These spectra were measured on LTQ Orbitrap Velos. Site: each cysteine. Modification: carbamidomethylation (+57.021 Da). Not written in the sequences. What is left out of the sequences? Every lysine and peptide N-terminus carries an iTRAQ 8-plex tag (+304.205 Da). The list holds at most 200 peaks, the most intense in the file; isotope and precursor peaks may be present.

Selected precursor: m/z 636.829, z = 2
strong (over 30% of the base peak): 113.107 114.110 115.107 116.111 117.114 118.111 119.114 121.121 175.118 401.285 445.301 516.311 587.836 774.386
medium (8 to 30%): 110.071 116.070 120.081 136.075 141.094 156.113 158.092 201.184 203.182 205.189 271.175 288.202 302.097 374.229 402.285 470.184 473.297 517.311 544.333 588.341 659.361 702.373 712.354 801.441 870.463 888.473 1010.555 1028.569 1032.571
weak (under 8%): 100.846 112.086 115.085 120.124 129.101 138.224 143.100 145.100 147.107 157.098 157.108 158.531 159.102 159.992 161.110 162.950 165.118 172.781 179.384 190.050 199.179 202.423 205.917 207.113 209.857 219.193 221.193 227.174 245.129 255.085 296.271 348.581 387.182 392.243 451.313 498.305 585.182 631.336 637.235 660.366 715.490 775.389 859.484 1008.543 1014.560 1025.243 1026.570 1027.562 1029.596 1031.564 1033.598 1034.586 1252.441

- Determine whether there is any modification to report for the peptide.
  Yes, the peptide is modified: phosphorylation on T1.

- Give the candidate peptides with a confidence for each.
  T[Phospho]RDDIIR (0.99)

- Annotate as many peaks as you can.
  112.086 imm. R-NH3
113.107 reporter
114.110 reporter
115.107 reporter
116.111 reporter
117.114 reporter
118.111 reporter
119.114 reporter
121.121 reporter
157.108 y1-H2O
158.092 y1-NH3
175.118 y1
199.179 int(II-CO)
227.174 int(II)
271.175 y2-NH3
288.202 y2
401.285 y3
402.285 y3 M+1
498.305 y4-H2O
516.311 y4
517.311 y4 M+1
631.336 y5

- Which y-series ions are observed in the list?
  y1, y2, y3, y4 and y5.